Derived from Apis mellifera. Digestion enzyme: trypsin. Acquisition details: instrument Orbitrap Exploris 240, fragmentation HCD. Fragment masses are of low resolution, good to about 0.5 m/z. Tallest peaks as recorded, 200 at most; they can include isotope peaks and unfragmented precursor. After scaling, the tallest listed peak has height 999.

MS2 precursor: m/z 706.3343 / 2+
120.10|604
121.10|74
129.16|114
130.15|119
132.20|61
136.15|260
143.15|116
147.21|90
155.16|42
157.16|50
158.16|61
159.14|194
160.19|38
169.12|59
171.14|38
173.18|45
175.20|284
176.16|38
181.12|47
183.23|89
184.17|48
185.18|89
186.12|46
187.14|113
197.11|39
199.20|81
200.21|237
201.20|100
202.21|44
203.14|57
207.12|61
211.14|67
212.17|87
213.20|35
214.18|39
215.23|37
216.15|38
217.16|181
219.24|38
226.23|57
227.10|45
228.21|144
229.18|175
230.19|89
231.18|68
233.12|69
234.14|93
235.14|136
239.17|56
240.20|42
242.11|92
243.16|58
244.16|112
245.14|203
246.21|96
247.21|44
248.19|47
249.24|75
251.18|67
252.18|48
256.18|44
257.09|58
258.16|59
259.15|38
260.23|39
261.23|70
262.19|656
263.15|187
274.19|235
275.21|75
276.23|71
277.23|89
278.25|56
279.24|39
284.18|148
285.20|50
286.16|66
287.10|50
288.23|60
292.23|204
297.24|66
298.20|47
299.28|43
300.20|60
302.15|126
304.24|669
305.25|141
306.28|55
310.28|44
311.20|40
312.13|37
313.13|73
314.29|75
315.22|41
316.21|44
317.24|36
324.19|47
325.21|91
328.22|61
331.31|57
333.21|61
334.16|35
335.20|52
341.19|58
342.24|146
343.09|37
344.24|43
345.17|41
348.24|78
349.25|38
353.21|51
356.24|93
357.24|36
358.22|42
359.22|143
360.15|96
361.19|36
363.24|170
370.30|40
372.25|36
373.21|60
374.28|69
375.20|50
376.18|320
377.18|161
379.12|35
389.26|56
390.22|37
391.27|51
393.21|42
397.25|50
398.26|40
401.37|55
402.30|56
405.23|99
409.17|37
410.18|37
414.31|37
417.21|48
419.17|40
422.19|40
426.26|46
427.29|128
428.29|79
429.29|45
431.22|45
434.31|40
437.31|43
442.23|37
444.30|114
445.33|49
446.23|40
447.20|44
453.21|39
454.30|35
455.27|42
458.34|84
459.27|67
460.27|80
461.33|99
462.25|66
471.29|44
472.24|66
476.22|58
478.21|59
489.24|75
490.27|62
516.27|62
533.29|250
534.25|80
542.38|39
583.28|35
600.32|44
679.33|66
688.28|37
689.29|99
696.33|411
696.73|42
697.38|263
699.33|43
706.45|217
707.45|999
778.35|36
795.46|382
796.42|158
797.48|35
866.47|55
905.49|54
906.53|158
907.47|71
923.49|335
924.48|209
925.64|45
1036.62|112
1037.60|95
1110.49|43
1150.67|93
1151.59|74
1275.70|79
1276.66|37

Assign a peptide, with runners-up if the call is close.
FNNLQVYGGDER
Reliability: 0.99
Alternatives: -

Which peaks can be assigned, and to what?
304.24 y2 | 262.19 b2 | 696.33 y6 | 795.46 y7 | 923.49 y8 | 376.18 b3 | 175.20 y1 | 136.15 imm. Y | 533.29 y5 | 924.48 y8 isotope | 245.14 b2-NH3 | 796.42 y7 isotope | 359.22 b3-NH3 | 1036.62 y9 | 244.16 b2-H2O | 461.33 a4 | 1150.67 y10 | 234.14 a2 | 534.25 y5 isotope | 348.24 a3 | 489.24 b4 | 1151.59 y10 isotope | 679.33 y6-NH3 | 472.24 b4-NH3 | 516.27 y5-NH3 | 158.16 y1-NH3 | 476.22 y4 | 905.49 y8-H2O | 157.16 y1-H2O | 600.32 b5-NH3 | 471.29 b4-H2O | 699.33 b6-NH3 | 358.22 b3-H2O | 419.17 y3 | 778.35 y7-NH3

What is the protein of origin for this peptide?
hydroxyacylglutathione hydrolase (LOC552568, A0A7M7IIU4), residues 377 to 388.

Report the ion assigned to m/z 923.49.
At m/z 923.49 the ion is y8, which denotes the last 8 residues (QVYGGDER), charge 1+.

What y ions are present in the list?
y1, y2, y3, y4, y5, y6, y7, y8, y9 and y10.